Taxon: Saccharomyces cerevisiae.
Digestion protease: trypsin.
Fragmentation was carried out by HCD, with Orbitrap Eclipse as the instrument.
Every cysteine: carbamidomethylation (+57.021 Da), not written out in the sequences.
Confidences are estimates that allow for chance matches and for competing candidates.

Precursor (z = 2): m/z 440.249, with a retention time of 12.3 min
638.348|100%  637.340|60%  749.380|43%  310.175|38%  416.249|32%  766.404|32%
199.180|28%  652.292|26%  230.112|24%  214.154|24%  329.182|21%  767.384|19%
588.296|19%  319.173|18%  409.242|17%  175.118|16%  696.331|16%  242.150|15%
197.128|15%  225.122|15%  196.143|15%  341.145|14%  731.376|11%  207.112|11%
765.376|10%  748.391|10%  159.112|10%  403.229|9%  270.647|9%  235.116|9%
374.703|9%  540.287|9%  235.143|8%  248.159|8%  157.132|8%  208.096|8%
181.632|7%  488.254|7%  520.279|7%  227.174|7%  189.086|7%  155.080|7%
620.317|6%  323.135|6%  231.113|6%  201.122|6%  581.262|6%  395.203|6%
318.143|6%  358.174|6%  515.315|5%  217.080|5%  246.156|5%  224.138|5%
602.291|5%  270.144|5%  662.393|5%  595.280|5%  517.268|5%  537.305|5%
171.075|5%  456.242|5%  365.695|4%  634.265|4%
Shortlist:
  LQTQVYK	0.99
Molecular formula: C40H66N10O12 | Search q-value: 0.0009 | Neutral mass: 878.483 Da | Order taken from the database: Y6-K7
Ion assignments:
m/z 214.154: a2
m/z 224.138: b2-H2O
m/z 225.122: b2-NH3
m/z 242.150: b2
m/z 310.175: y2
m/z 329.182: internal TQV
m/z 374.703: y6-H2O^2+
m/z 409.242: y3
m/z 520.279: y4-NH3
m/z 537.305: y4
m/z 638.348: y5
m/z 748.391: y6-H2O
m/z 749.380: y6-NH3
m/z 766.404: y6